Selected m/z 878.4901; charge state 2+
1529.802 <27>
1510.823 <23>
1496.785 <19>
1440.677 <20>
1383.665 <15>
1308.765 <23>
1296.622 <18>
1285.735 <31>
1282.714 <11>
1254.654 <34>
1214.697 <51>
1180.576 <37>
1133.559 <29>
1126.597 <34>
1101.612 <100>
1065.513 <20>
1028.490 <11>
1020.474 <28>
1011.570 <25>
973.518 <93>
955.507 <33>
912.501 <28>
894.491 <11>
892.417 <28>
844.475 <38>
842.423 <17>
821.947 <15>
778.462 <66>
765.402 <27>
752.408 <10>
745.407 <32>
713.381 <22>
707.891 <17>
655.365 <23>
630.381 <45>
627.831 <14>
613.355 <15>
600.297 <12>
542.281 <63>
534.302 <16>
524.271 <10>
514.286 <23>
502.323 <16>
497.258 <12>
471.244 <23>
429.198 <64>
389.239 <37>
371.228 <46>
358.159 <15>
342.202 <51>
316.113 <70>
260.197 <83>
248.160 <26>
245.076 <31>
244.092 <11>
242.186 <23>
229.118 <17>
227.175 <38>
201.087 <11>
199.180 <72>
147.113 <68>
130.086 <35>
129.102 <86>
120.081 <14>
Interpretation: LLDEALKEVDQIELK
Reliability: very high, 99%
Lower-ranked matches: nothing close
Mods: none; Chemical formula: C78H134N18O27; Explained intensity: 78%; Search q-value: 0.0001; Taxon: Homo sapiens; Observed mass: 1754.966 Da; Order not fixed by the main ion series: none
Interpreted peaks:
129.10 y1-H2O
130.09 y1-NH3
147.11 y1
199.18 a2
201.09 internal EA
227.18 b2
229.12 internal LD
242.19 y2-H2O
244.09 internal DQ
245.08 internal DE
260.20 y2
316.11 internal DEA
342.20 b3
358.16 internal LDE
371.23 y3-H2O
389.24 y3
429.20 internal LDEA
471.24 b4
502.32 y4
514.29 a5
524.27 b5-H2O
542.28 b5
613.36 y5-NH3
627.83 b11 2+
630.38 y5
655.37 b6
707.89 y12 2+
745.41 y6
765.40 y13 2+
821.95 y14 2+
844.48 y7
894.49 b8-H2O
912.50 b8
955.51 y8-H2O
973.52 y8
1011.57 b9
1101.61 y9
1126.60 b10
1214.70 y10
1254.65 b11
1285.74 y11
1496.79 b13
1529.80 y13

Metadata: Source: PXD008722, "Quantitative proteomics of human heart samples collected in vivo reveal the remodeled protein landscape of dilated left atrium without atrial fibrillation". Biological source: Homo sapiens. Recorded for this sample: material: right atrium biopsy; clinical group: mitral valve regurgitation; fraction: 2. Peptides were produced with trypsin as the protease. Spectra were recorded on Q Exactive using HCD fragmentation.